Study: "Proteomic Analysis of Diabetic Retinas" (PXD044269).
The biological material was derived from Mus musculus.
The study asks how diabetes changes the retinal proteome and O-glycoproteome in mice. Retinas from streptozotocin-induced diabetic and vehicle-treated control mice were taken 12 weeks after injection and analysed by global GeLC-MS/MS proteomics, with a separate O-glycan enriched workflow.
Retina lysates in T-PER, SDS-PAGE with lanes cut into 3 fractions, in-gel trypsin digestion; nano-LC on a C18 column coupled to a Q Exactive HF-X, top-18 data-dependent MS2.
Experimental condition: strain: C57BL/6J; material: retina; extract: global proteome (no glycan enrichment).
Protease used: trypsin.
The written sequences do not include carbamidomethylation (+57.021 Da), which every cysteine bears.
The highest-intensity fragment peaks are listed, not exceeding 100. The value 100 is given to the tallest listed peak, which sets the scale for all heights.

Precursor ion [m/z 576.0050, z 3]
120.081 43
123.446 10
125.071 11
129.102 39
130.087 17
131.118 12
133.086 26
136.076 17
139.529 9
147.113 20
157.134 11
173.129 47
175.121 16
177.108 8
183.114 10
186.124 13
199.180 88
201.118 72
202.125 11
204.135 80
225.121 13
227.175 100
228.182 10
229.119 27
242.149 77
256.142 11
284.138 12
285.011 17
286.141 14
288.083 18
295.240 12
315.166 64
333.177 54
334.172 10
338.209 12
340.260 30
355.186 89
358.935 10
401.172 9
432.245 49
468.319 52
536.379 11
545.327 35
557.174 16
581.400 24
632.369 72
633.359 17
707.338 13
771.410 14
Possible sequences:
#1 LIIQLLDGDLSLVEGK	very strong
Modified residues: none | Elemental formula: C78H136N18O25 | Monoisotopic mass: 1724.9924 Da | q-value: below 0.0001 | Source protein: Interphotoreceptor matrix proteoglycan 1 (Impg1, Q8R1W8) | Position in protein: 360-375 | Taxon: Mus musculus | Observed mass: 1724.993 Da | Residues the ladder does not order: L6-L10
Peak assignments: 129.102 y1-H2O+; 130.087 y1-NH3+; 147.113 y1+; 186.124 y2-H2O+; 199.180 a2+; 204.135 y2+; 227.175 b2+; 229.119 internal LD; 242.149 internal IQ; 286.141 internal LDG; 288.083 internal DGD; 315.166 y3-H2O+; 333.177 y3+; 340.260 b3+; 432.245 y4+; 468.319 b4+; 545.327 y5+; 581.400 b5+; 632.369 y6+